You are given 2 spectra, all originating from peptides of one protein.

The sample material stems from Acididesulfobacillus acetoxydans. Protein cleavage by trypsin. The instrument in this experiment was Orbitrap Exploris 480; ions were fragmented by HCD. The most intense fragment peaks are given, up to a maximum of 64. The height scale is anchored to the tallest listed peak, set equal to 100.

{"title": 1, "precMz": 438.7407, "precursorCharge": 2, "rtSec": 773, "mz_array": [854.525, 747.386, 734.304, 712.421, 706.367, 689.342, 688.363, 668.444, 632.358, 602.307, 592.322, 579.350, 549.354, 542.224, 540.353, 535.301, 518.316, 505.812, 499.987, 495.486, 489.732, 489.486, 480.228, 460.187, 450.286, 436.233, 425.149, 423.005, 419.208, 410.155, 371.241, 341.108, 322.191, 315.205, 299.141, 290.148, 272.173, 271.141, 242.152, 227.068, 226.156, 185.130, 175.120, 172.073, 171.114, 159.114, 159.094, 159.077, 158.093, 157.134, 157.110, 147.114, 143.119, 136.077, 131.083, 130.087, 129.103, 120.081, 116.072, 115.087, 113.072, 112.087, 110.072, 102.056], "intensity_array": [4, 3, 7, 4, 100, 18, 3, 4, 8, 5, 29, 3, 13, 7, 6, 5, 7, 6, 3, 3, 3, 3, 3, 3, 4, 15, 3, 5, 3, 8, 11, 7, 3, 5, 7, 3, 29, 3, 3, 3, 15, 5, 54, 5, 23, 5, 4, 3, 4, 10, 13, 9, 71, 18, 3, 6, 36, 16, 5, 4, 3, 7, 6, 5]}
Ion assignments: 175.12: y1+ +R, 322.19: y2+ +F, 436.23: y3+ +N, 535.30: y4+ +V, 592.32: y5+ +G, 706.37: y6+ +N, 171.11: b2+ +AV, 157.11: y1-H2O+, 158.09: y1-NH3+, 419.21: y3-NH3+, 689.34: y6-NH3+, 143.12: a2+, 172.07: int NG, 271.14: int VNG, 112.09: imm. R-NH3, 120.08: imm. F
Peptide call: AVNGVNFR, firm

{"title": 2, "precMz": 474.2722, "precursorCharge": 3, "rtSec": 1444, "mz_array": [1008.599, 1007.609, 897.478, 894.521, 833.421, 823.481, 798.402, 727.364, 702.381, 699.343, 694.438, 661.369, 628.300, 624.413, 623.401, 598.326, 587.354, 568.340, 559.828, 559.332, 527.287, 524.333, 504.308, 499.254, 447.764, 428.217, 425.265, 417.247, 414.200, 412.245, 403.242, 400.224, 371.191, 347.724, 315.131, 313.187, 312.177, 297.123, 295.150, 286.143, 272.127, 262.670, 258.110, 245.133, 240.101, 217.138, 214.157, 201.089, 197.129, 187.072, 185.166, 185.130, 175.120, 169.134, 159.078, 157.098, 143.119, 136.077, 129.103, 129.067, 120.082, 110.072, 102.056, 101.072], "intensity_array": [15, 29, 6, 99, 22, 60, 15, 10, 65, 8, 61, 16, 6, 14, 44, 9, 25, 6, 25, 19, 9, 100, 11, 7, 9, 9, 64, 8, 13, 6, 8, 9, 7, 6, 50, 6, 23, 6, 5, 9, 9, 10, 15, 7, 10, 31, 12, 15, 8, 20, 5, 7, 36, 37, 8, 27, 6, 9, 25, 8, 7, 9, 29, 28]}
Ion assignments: 175.12: y1+ +R, 312.18: y2+ +H, 425.27: y3+ +L, 524.33: y4+ +V, 262.67: y4++, 623.40: y5+ +V, 694.44: y6+ +A, 347.72: y6++, 823.48: y7+ +E, 412.25: y7++, 894.52: y8+ +A, 447.76: y8++, 1007.61: y9+ +I, 504.31: y9++, 568.34: y10++ +Q, 661.37: y12++ +GE, 157.10: b2+ +VG, 286.14: b3+ +E, 414.20: b4+ +Q, 527.29: b5+ +I, 598.33: b6+ +A, 727.36: b7+ +E, 798.40: b8+ +A, 897.48: b9+ +V, 295.15: y2-NH3+, 403.24: y7-H2O++, 559.33: y10-H2O++, 559.83: y10-NH3++, 129.10: a2+, 159.08: int GE-CO, 185.13: int IA, 187.07: int GE, 201.09: int AE, 240.10: int EQ-H2O, 258.11: int EQ, 272.13: int AEA, 297.12: int GEQ-H2O, 313.19: int QIA, 315.13: int GEQ, 428.22: int GEQI, 101.07: imm. Q, 102.06: imm. E, 110.07: imm. H
Peptide call: VGEQIAEAVVLHR, firm

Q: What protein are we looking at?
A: ABC transporter (DEACI_2836, A0A8S0VXQ4).

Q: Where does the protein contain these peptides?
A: AVNGVNFR (24-31), VGEQIAEAVVLHR (110-122).

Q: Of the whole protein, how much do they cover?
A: 21 of the 323 residues, or 7%.